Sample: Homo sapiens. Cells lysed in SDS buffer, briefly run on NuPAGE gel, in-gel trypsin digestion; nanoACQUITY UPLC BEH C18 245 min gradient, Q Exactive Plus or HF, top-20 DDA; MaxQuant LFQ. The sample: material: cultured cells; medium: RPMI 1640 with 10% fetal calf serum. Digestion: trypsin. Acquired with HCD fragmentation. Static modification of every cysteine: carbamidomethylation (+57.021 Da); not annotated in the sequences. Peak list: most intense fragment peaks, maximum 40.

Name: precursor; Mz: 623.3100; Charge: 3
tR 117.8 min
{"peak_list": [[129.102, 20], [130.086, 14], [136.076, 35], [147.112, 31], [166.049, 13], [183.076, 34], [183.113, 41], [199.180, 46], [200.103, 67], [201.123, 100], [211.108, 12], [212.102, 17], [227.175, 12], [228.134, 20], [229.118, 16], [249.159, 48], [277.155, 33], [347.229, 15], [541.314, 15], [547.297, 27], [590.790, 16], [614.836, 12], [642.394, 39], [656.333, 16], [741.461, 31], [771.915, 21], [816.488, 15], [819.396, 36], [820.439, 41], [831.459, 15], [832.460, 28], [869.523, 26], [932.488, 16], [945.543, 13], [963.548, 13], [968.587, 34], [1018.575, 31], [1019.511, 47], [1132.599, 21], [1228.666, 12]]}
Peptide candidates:
1) AQVDSSFLSLYDSHVAK at M+1, 90%
Protein's organism: Homo sapiens | Residues whose order the peaks leave open: A1-Q2, V3-F7, S13-A16
Assignments: y1-H2O (129.102), y1-NH3 (130.086), Y immonium (136.076), y1 (147.112), b2-NH3 (183.076), b2 (200.103), y2-NH3 (201.123), y5 (541.314), y6 (656.333), y7 (819.396), y8 (932.488), y9 (1019.511), y10 (1132.599)